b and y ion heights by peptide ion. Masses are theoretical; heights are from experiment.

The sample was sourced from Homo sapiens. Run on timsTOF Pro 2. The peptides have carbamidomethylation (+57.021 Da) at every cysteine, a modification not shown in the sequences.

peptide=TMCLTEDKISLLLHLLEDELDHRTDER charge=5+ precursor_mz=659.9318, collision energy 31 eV
<p m="1280.6719" h="36"/> y_21^2+ | <p m="1159.1110" h="43"/> y_19^2+ | <p m="1128.0685" h="52"/> b_19^2+
<p m="1102.5690" h="10"/> y_18^2+ | <p m="1002.5109" h="67"/> y_16^2+ | <p m="945.9689" h="45"/> y_15^2+
<p m="889.4268" h="70"/> y_14^2+ | <p m="851.3274" h="40"/> b_7 | <p m="820.8973" h="38"/> y_13^2+
<p m="764.3553" h="21"/> y_12^2+ | <p m="643.2920" h="55"/> y_10^2+ | <p m="585.7785" h="79"/> y_9^2+
<p m="521.2573" h="56"/> y_8^2+ | <p m="407.2017" h="100"/> y_6^2+ | <p m="338.6723" h="82"/> y_5^2+
<p m="304.1616" h="96"/> y_2 | <p m="233.0954" h="30"/> b_2

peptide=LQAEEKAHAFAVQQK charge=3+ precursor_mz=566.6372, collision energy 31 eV
<p m="1127.6320" h="13"/> y_10 | <p m="999.5370" h="100"/> y_9 | <p m="791.4410" h="22"/> y_7
<p m="728.8808" h="71"/> y_13^2+ | <p m="720.4039" h="68"/> y_6 | <p m="648.3408" h="75"/> b_12^2+
<p m="598.8066" h="61"/> b_11^2+ | <p m="573.3355" h="41"/> y_5 | <p m="564.3196" h="54"/> y_10^2+
<p m="502.2984" h="29"/> y_4 | <p m="500.2722" h="100"/> y_9^2+ | <p m="442.2296" h="87"/> b_4
<p m="403.2299" h="43"/> y_3

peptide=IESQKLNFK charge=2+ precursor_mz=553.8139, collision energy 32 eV
<p m="993.5364" h="70"/> y_8 | <p m="864.4938" h="55"/> y_7 | <p m="813.4465" h="75"/> b_7
<p m="777.4617" h="64"/> y_6 | <p m="699.4036" h="84"/> b_6 | <p m="649.4032" h="77"/> y_5
<p m="586.3195" h="58"/> b_5 | <p m="521.3082" h="100"/> y_4 | <p m="458.2245" h="14"/> b_4
<p m="408.2242" h="31"/> y_3 | <p m="330.1660" h="30"/> b_3 | <p m="294.1812" h="65"/> y_2
<p m="243.1339" h="68"/> b_2